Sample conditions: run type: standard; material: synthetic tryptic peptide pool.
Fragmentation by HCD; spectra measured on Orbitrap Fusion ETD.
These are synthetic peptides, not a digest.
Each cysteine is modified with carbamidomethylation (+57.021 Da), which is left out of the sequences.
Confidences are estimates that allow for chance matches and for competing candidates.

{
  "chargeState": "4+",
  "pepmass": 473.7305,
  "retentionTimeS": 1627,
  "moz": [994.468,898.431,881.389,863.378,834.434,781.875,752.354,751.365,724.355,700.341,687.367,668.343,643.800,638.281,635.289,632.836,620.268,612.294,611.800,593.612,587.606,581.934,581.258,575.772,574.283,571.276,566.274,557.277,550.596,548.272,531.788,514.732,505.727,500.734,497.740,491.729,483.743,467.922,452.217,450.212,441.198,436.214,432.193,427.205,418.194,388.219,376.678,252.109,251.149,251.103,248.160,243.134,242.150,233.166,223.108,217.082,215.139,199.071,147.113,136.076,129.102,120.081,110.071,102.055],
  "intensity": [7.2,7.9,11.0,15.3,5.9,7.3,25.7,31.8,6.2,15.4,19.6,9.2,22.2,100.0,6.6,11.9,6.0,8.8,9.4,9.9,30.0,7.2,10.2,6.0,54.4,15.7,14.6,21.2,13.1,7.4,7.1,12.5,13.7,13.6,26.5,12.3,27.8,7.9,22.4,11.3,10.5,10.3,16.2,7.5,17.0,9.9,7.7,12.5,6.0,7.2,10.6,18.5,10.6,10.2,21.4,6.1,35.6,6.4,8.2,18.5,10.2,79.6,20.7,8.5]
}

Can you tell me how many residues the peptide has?
16 residues.

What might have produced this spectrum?
#1 IESYLHNHFIGEGM[Oxidation]TK [99%]

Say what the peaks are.
147.113 y1+; 248.160 y2+; 452.217 y4+; 581.258 y5+; 638.281 y6+; 751.365 y7+; 898.431 y8+; 643.800 y11++; 700.341 y12++; 781.875 y13++; 550.596 y14+++; 593.612 y15+++; 243.134 b2+; 994.468 b8+; 497.740 b8++; 571.276 b9++; 129.102 y1-H2O+; 388.219 y4-CH4SO+; 574.283 y6-CH4SO+; 620.268 y6-H2O+; 687.367 y7-CH4SO+; 834.434 y8-CH4SO+; 611.800 y11-CH4SO++; 635.289 y11-NH3++; 668.343 y12-CH4SO++; 215.139 a2+; 199.071 int. ES-H2O; 217.082 int. ES; 223.108 int. SY-CO; 251.103 int. SY; 251.149 int. LH; 252.109 int. HN; 102.055 Imm-E; 110.071 Imm-H; 120.081 Imm-F; 136.076 Imm-Y; 612.294 y11-CH4SO++ isotope

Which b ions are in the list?
b2, b8 and b9.